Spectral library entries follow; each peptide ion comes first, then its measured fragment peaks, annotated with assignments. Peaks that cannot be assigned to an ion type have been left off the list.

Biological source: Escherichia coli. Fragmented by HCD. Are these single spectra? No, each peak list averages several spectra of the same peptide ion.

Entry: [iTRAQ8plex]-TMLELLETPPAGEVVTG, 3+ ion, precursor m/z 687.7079
102.056:329 imm. E
159.077:215 y2-H2O+
177.088:849 y2+
266.151:365 int PPA
305.211:233 whole tag
323.173:205 int PPAG
355.163:216 int PAGE
452.216:616 int PPAGE
537.301:377 b2+
551.285:262 int PPAGEV
779.428:1000 b4+
826.433:160 y9+
892.515:695 b5+
1005.598:289 b6+
1134.641:200 b7+
1235.686:187 b8+
Match confidence: confident